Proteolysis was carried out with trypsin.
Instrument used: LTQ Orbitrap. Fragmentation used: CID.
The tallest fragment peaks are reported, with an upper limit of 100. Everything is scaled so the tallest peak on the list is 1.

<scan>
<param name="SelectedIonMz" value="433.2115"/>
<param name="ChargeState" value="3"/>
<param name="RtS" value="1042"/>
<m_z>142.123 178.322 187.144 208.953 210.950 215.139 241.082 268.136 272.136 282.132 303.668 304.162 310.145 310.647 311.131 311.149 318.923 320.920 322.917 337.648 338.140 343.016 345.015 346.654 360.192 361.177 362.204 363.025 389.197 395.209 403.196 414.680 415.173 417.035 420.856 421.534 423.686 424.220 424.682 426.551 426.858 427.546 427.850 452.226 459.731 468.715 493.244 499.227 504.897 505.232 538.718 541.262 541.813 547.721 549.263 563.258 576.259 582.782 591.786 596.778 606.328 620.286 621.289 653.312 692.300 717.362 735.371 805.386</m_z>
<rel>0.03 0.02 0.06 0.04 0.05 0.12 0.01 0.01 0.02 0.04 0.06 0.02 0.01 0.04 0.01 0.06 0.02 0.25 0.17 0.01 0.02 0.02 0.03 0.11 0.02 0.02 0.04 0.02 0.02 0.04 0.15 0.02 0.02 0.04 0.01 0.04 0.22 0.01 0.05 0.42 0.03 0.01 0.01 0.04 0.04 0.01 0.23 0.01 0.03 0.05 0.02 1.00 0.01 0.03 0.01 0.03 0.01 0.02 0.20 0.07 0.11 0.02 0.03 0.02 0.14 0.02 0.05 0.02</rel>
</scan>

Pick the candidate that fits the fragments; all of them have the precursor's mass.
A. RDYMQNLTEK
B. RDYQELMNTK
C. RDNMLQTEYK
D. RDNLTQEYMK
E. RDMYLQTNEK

Choice B, RDYQELMNTK. For the b and y ions, the match counts are 2 for A, 14 for B, 2 for C, 2 for D and 2 for E.

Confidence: firm, 99%
Explained peaks: 493.244 (y4), 403.196 (b6(2+)), 692.300 (b5), 606.328 (y5), 346.654 (b5(2+)), 303.668 (y5(2+)), 735.371 (y6), 505.232 (y8-NH3(2+)), 282.132 (b4(2+)), 362.204 (y3), 563.258 (b4), 272.136 (b2), 805.386 (b6), 717.362 (y6-H2O), 338.140 (b5-NH3(2+)), 468.715 (b7(2+)), 576.259 (b9(2+)), 337.648 (b5-H2O(2+))